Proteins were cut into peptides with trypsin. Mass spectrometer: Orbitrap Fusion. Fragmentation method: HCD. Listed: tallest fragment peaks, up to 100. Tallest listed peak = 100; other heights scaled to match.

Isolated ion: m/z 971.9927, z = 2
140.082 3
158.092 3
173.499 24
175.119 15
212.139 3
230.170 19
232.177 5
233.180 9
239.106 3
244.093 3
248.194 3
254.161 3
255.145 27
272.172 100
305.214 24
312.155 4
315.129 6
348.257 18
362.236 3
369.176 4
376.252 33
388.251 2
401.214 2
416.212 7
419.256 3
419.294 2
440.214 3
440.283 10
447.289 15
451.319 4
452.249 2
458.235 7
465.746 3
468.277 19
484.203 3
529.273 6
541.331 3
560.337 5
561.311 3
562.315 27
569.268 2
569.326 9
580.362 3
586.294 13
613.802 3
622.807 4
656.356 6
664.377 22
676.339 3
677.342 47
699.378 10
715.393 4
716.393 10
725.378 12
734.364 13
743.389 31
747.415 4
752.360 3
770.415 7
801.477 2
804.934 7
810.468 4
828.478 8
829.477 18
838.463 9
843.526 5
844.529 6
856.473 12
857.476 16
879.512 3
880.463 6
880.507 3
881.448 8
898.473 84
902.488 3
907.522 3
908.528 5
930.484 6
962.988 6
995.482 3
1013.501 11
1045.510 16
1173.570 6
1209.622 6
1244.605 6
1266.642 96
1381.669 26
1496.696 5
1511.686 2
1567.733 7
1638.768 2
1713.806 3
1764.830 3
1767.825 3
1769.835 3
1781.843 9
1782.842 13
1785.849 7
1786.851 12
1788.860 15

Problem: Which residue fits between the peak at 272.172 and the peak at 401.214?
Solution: A gap of 129.042 fits glutamate (E), residue mass 129.043.

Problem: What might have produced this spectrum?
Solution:
1) [TMTpro]-AADDGPVDQALGAGEPR (confidence 99%)

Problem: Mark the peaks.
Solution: 158.09 [y1-NH3], 175.12 [y1], 244.09 [int DQ], 254.16 [y2-H2O], 255.15 [y2-NH3], 272.17 [y2], 305.21 [whole tag], 312.16 [int PVD], 315.13 [int DQA], 348.26 [a1], 369.18 [int DGPV], 376.25 [b1], 401.21 [y3], 419.29 [a2], 440.21 [int PVDQ], 447.29 [b2], 458.24 [y4], 529.27 [y5], 562.32 [b3], 569.27 [y6-NH3], 586.29 [y6], 677.34 [b4], 699.38 [y7], 734.36 [b5], 770.42 [y8], 880.46 [y9-H2O], 881.45 [y9-NH3], 898.47 [y9], 902.49 [a7], 930.48 [b7], 962.99 [precursor-H2O++], 995.48 [y10-H2O], 1013.50 [y10], 1045.51 [b8], 1173.57 [b9], 1209.62 [y12], 1244.61 [b10], 1266.64 [y13], 1381.67 [y14], 1496.70 [y15], 1567.73 [y16]